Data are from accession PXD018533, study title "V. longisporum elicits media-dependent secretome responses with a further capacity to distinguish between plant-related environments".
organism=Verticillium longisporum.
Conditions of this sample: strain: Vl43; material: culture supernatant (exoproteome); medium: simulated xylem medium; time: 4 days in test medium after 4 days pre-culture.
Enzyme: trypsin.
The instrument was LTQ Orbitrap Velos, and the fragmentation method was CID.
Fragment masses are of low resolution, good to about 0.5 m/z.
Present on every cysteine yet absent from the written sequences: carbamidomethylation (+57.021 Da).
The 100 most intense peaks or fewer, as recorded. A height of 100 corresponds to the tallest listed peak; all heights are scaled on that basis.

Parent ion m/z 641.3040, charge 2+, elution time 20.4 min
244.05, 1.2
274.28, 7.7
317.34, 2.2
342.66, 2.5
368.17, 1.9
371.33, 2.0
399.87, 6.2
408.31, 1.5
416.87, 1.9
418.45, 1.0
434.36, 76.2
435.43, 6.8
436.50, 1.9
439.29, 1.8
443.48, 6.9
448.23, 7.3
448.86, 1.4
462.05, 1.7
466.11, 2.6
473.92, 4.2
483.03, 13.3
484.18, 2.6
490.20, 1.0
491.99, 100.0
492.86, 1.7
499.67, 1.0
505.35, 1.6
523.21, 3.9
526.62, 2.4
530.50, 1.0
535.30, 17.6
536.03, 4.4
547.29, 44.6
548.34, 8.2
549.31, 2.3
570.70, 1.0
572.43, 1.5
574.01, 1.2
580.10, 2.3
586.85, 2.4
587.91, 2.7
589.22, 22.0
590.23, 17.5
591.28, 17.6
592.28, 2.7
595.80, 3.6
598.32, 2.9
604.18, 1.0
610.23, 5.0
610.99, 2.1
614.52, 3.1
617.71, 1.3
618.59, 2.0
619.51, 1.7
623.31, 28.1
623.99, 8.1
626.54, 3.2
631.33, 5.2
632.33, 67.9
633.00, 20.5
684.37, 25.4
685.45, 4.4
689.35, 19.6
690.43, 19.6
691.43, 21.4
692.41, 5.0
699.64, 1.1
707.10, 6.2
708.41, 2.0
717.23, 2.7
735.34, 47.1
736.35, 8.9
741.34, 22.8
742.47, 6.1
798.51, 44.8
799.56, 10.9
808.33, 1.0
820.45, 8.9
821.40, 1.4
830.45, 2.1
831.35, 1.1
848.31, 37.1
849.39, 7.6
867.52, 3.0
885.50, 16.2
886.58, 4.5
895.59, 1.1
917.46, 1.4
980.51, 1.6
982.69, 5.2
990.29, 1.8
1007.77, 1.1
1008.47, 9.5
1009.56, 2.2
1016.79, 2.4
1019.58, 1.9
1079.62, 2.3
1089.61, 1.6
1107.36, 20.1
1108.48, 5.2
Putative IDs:
* [-17.0265]-QTSPSGGHICVR - confident
Monoisotopic mass: 1280.5932 Da | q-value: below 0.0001 | From protein: WSC domain-containing protein like (HYQ45_015285, A0A8I2Z8U6) | Protein positions: 135-146 | Taxon: Verticillium longisporum | Neutral mass: 1280.593 Da | Order not fixed by the main ion series: Q1-T2
Fragment assignments:
* 491.99 = y9++
* 434.36 = y3+
* 632.33 = prec-H2O++
* 735.34 = b8+
* 798.51 = y7+
* 547.29 = y4+
* 848.31 = b9+
* 684.37 = y5+
* 741.34 = y6+
* 1107.36 = b11+
* 535.30 = y10++
* 885.50 = y8+
* 483.03 = y9-H2O++
* 799.56 = y7+ 13C
* 1008.47 = b10+
* 820.45 = a9+
* 736.35 = b8+ 13C
* 548.34 = y4+ 13C
* 274.28 = y2+
* 849.39 = b9+ 13C
* 435.43 = y3+ 13C
* 399.87 = y7++
* 742.47 = y6+ 13C
* 1108.48 = b11+ 13C
* 886.58 = y8+ 13C
* 685.45 = y5+ 13C
* 523.21 = b6-H2O+
* 867.52 = y8-H2O+
* 598.32 = b7+
* 717.23 = b8-H2O+
* 466.11 = b5-H2O+
* 1009.56 = b10+ 13C
* 830.45 = b9-H2O+